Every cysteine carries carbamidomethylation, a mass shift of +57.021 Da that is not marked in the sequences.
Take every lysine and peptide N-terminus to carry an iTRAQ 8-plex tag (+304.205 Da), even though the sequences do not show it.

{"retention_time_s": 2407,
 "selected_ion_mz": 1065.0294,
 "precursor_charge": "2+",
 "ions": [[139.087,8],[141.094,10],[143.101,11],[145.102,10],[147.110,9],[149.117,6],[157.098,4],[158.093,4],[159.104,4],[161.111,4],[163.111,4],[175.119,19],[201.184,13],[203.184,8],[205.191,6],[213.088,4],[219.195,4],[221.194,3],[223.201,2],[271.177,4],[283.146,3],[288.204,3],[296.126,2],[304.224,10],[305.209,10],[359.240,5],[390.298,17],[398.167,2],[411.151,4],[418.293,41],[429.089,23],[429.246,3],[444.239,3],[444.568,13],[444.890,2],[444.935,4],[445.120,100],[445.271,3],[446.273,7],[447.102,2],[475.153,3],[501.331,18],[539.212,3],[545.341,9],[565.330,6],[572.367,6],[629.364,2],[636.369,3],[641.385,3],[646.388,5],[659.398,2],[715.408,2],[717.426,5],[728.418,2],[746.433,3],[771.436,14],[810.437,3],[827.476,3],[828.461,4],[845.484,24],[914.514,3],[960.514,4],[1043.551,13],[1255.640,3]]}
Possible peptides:
  IM[Oxidation]ASSPDM[Oxidation]DQATVSALR: 99%
Calculated monoisotopic mass: 2128.0447 Da | Precursor error: -0.2 ppm | Intensity explained: 43% | Cleavages seen: 13 of 16 | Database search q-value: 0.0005 | From protein: Pyrroline-5-carboxylate reductase (Pycr1, A0ABK0LMJ1) | Neutral mass: 2128.044 Da | Residues whose order the peaks leave open: P6-M8
Fragment assignments:
b1 418.293
y8 845.484
y1 175.119
b2-CH4SO 501.331
a1 390.298
y10-CH4SO 1043.551
whole tag 305.209
y5 545.341
y4 446.273
b2 565.330
b3-CH4SO 572.367
y7 717.426
y3 359.240
y6 646.388
y2-NH3 271.177
y1-NH3 158.093
y8-NH3 828.461
y9 960.514
b5-CH4SO 746.433
y12-CH4SO 1255.640
y4-NH3 429.246
y2 288.204
y8-H2O 827.476
b3 636.369
b5 810.437
int PDM[Oxidation]D 475.153
b4-CH4SO 659.398
y6-NH3 629.364

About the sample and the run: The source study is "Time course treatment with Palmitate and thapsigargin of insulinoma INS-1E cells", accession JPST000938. Sample organism: Rattus rattus. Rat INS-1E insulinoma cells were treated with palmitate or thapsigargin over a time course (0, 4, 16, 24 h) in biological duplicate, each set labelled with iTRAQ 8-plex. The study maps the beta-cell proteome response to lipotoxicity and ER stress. Sample details: material: INS-1E insulinoma cells; strain: INS-1E. The protease used was trypsin. Instrument and fragmentation method: LTQ Orbitrap Velos, HCD.